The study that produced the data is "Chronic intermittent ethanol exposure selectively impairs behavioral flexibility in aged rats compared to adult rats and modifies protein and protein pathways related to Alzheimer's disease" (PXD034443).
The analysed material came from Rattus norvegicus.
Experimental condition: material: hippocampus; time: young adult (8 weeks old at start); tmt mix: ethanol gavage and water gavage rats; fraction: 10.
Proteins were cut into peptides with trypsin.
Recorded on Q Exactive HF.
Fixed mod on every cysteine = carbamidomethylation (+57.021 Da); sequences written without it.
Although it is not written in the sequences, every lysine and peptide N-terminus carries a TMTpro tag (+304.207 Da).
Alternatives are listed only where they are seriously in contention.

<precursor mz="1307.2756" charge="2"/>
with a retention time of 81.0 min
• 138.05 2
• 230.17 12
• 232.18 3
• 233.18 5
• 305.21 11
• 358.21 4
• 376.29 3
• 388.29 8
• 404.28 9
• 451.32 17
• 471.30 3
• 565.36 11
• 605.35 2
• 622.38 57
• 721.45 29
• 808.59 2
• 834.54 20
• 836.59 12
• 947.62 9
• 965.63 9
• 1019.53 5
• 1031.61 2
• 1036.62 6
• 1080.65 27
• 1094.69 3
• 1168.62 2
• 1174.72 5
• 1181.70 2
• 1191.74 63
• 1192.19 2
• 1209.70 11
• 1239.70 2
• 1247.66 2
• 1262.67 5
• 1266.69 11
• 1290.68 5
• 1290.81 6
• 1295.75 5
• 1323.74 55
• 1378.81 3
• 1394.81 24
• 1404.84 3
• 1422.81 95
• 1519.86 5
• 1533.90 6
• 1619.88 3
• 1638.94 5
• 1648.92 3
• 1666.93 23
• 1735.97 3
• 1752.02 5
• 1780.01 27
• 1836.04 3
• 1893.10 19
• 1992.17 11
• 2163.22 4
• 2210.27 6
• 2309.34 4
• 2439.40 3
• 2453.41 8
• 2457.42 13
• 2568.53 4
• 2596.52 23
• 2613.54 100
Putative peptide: VKEDENVPFLLVGNK - 99%
Mods: only the fixed ones | Calculated monoisotopic mass: 2612.5359 Da | Precursor error: +0.3 ppm | Backbone bonds with an ion: 14 of 14 | Protein: Ras-related protein Ral-A (Rala, P63322) | Residues: 114-128 | Taxon: Rattus norvegicus | Measured neutral mass: 2612.537 Da
Identified fragments: 305.21 intact tag, 358.21 PFL internal, 376.29 a_1, 404.28 b_1, 451.32 y_1, 471.30 PFLL internal, 565.36 y_2, 605.35 y_3-NH3, 622.38 y_3, 721.45 y_4, 808.59 a_2, 834.54 y_5, 836.59 b_2, 947.62 y_6, 965.63 b_3, 1080.65 b_4, 1094.69 y_7, 1174.72 y_8-NH3, 1181.70 a_5, 1191.74 y_8, 1209.70 b_5, 1290.81 y_9, 1295.75 a_6, 1323.74 b_6, 1394.81 a_7, 1422.81 b_7, 1519.86 b_8, 1533.90 y_11, 1638.94 a_9, 1648.92 y_12, 1666.93 b_9, 1752.02 a_10, 1780.01 b_10, 1893.10 b_11, 1992.17 b_12, 2163.22 b_14, 2210.27 y_14, 2613.54 precursor